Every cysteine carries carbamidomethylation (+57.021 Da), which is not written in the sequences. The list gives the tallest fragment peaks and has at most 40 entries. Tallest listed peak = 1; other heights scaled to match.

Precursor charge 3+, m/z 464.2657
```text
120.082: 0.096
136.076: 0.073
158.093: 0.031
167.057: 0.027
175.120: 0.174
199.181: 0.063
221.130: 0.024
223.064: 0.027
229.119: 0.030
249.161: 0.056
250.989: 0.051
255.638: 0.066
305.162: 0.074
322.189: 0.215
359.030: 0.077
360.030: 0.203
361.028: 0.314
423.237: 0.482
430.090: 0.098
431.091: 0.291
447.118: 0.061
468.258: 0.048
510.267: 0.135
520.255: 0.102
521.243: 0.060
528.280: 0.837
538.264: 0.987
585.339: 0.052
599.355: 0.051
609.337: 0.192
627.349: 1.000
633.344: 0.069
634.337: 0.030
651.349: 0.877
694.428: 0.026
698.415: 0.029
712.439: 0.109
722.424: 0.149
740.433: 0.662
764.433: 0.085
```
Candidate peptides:
1. [Acetyl]-TRIDVLLDTFR (confidence 99%)
Calculated monoisotopic mass: 1389.7616 Da
Protein's organism: Homo sapiens
Order not fixed by the main ion series: T1-D4
Explained peaks: {"imm(F)": 120.082, "y1-NH3": 158.093, "y1": 175.120, "int(ID)": 229.119, "b4-H2O++": 255.638, "y2-NH3": 305.162, "y2": 322.189, "y3": 423.237, "b4-H2O": 510.267, "y4-H2O": 520.255, "y4-NH3": 521.243, "b4": 528.280, "y4": 538.264, "a5": 599.355, "b5-H2O": 609.337, "b5": 627.349, "y5-H2O": 633.344, "y5": 651.349, "a6": 712.439, "b6-H2O": 722.424, "b6": 740.433, "y6": 764.433}

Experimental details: Sample origin: Homo sapiens. Proteins were cut into peptides with trypsin. Acquired with HCD fragmentation.